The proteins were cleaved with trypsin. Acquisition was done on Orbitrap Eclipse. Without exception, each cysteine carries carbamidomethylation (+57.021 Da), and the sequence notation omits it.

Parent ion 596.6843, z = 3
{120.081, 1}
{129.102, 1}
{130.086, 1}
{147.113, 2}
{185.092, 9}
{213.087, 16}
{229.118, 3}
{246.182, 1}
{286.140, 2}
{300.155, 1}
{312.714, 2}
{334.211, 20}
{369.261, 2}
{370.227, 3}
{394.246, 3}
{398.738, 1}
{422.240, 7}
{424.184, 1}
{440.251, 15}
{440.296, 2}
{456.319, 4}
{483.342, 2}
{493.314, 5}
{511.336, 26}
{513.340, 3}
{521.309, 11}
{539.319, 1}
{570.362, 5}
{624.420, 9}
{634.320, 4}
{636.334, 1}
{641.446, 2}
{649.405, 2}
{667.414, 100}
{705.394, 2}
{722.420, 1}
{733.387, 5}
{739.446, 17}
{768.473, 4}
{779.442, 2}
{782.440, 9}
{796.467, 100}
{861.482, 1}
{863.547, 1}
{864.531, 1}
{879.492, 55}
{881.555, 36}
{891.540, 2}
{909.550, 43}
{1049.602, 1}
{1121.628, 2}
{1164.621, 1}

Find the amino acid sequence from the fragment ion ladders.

Precursor (3+) at m/z 596.6843: neutral mass 1787.031 Da.

y series read C-terminus first; origin at water plus a proton (19.018):
y1 147.113: +128.095 = K
y2 246.182: +99.069 = V
y4 456.319: +210.137 = a gap that fits L/I + P (order open)
y5 513.340: +57.021 = G
y6 570.362: +57.022 = G
y7 667.414: +97.052 = P
y8 782.440: +115.026 = D
y9 879.492: +97.052 = P
y11 1049.602: +170.110 = a gap that fits A + V, or G + L/I (order open)
y12 1164.621: +115.019 = D
From the final y ion to the whole peptide (MH+): 623.42 = an open gap

The b series goes from the N-terminus, and its starting value is a proton (1.007):
b ion 369.261: +368.254 = an open gap
b ion 440.296: +71.035 = A
b ion 511.336: +71.040 = A
b ion 624.420: +113.084 = L/I
b ion 739.446: +115.026 = D
b ion 796.467: +57.021 = G
b ion 909.550: +113.083 = L/I
b ion 1121.628: +212.078 = a gap that fits D + P (order open)

Together the steps give (368.254 Da)AALDGLPDPGG(210.137 Da)VK, with each open stretch written as its mass. Any L could be I.

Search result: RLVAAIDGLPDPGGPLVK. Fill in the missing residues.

- RLV: calculated 368.254, observed 368.254
- PL: calculated 210.137, observed 210.137
Whole peptide: calculated 1787.031 Da, measured 1787.031.

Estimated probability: 99%
Interpreted peaks:
y1-H2O 129.102
y1-NH3 130.086
y1 147.113
internal-PD-CO 185.092
internal-PD 213.087
internal-ID 229.118
y2 246.182
internal-IDG 286.140
internal-AID 300.155
b6^2 312.714
y7^2 334.211
b3 369.261
b7^2 370.227
b8^2 398.738
internal-PGGPL 422.240
internal-PDPGG 424.184
y9^2 440.251
b4 440.296
y4 456.319
a5 483.342
b5 511.336
y5 513.340
internal-PGGPLV 521.309
y6 570.362
b6 624.420
y7 667.414
b7-NH3 722.420
b7 739.446
a8 768.473
b8-NH3 779.442
y8 782.440
b8 796.467
y9-H2O 861.482
y9 879.492
a9 881.555
b9-H2O 891.540
b9 909.550
y11 1049.602
b11 1121.628
y12 1164.621